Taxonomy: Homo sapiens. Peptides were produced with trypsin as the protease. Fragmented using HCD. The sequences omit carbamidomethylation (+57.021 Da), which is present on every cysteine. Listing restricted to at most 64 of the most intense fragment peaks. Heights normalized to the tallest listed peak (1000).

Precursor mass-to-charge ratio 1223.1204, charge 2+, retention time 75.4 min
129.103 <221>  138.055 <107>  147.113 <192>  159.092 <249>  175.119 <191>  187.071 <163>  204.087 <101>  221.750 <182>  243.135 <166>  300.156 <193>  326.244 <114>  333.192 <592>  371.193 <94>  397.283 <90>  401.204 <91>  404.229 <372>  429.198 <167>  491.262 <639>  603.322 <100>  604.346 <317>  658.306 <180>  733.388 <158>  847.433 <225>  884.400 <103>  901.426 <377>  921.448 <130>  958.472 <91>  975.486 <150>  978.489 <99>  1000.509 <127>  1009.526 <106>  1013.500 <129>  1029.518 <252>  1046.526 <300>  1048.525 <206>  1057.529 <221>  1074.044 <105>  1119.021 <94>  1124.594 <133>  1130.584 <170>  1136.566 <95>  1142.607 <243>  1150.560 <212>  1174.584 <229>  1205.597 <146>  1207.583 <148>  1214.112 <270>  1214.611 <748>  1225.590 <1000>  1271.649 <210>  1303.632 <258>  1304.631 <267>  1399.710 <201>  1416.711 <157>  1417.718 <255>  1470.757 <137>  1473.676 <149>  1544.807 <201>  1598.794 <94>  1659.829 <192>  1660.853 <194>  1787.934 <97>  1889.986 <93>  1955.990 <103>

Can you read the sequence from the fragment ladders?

For the precursor at m/z 1223.1204 in charge state 2+, the neutral mass is 2444.226 Da.

y ions: C-terminus first, starting mass water plus a proton (19.018):
y1 147.113: +128.095 = K
y2 333.192: +186.079 = W
y3 404.229: +71.037 = A
y4 491.262: +87.033 = S
y5 604.346: +113.084 = L/I
y6 733.388: +129.042 = E
y7 847.433: +114.045 = N
y8 975.486: +128.053 = Q
y9 1046.526: +71.040 = A
y10 1174.584: +128.058 = Q
y11 1303.632: +129.048 = E
y12 1416.711: +113.079 = L/I
y13 1544.807: +128.096 = K
y14 1659.829: +115.022 = D
y15 1787.934: +128.105 = K
Taking the last y ion from MH+ leaves 657.30 = a gap, left open

b-ion ladder, read starting at the N-terminus, from a single proton (1.007):
b ion 187.071: +186.064 = a gap that fits W, or A + D, or E + G (order open)
b ion 300.156: +113.085 = L/I
b ion 429.198: +129.042 = E
b ion 658.306: +229.108 = a gap that fits Q + T (order open)
b ion 901.426: +243.120 = a gap that fits D + K, or G + W, or R + S (order open)
b ion 1029.518: +128.092 = K
b ion 1142.607: +113.089 = L/I
b ion 1271.649: +129.042 = E
b ion 1399.710: +128.061 = Q
b ion 1470.757: +71.047 = A

Putting the steps together: [186.064]LE[229.108]KDKLEQAQNELSAWK. This is not a full sequence. L stands for leucine or isoleucine, which have the same mass.

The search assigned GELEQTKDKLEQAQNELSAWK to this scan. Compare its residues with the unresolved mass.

186.064: GE, 186.064 by calculation
229.108: QT, 229.106 by calculation
Whole peptide: calculated 2444.218 Da, measured 2444.226.

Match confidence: very strong
Marked peaks:
* 147.113 = y1
* 333.192 = y2
* 404.229 = y3
* 491.262 = y4
* 604.346 = y5
* 733.388 = y6
* 847.433 = y7
* 975.486 = y8
* 1046.526 = y9
* 1174.584 = y10
* 1303.632 = y11
* 1416.711 = y12
* 1544.807 = y13
* 1659.829 = y14
* 1787.934 = y15
* 187.071 = b2
* 300.156 = b3
* 429.198 = b4
* 658.306 = b6
* 901.426 = b8
* 1029.518 = b9
* 1142.607 = b10
* 1271.649 = b11
* 1399.710 = b12
* 1470.757 = b13
* 1598.794 = b14
* 921.448 = b16 2+
* 129.103 = y1-H2O
* 958.472 = y8-NH3
* 1000.509 = y17-NH3 2+
* 884.400 = b8-NH3
* 1124.594 = b10-H2O
* 401.204 = a4
* 1214.112 = prec-H2O 2+
* 1214.611 = prec-NH3 2+
* 243.135 = int EL
* 371.193 = int LEQ
* 159.092 = W immonium
* 1304.631 = y11 isotope
* 1417.718 = y12 isotope